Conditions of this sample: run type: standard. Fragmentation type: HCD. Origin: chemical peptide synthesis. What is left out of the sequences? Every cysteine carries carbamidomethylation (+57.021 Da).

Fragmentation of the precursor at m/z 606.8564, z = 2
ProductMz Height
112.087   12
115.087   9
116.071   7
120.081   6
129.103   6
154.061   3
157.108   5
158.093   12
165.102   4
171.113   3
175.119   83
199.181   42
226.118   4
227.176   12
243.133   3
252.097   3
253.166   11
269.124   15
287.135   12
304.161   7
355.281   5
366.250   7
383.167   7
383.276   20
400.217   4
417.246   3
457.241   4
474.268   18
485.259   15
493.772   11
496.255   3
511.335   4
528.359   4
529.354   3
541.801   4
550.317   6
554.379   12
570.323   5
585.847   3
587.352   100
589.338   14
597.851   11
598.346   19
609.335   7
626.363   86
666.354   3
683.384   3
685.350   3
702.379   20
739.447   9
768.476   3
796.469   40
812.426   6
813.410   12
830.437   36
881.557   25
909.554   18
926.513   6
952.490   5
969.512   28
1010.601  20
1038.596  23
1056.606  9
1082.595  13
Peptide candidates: {"LLRQDLGLER": 0.99}
Precursor mass error: -0.3 ppm
Backbone bonds with an ion: 9 of 9
Neutral mass: 1211.698 Da
Residues whose order the peaks leave open: none
Ions assigned: y1+ +R at 175.119, y2+ +E at 304.161, y3+ +L at 417.246, y4+ +G at 474.268, y5+ +L at 587.352, y6+ +D at 702.379, y7+ +Q at 830.437, y8++ +R at 493.772, y9++ +L at 550.317, b2+ +LL at 227.176, b3+ +R at 383.276, b4+ +Q at 511.335, b5+ +D at 626.363, b6+ +L at 739.447, b7+ +G at 796.469, b8+ +L at 909.554, b9+ +E at 1038.596, y1-H2O+ at 157.108, y1-NH3+ at 158.093, y2-NH3+ at 287.135, y3-NH3+ at 400.217, y4-NH3+ at 457.241, y5-NH3+ at 570.323, y6-NH3+ at 685.350, y7-H2O+ at 812.426, y7-NH3+ at 813.410, y8-NH3+ at 969.512, y8-NH3++ at 485.259, y9-NH3+ at 1082.595, y9-NH3++ at 541.801, b3-NH3+ at 366.250, b5-NH3+ at 609.335, a2+ at 199.181, a3+ at 355.281, a7+ at 768.476, a8+ at 881.557, a9+ at 1010.601, precursor-H2O++ at 597.851, precursor-NH3++ at 598.346, int LG at 171.113, int LE at 243.133, Imm-R-NH3 at 112.087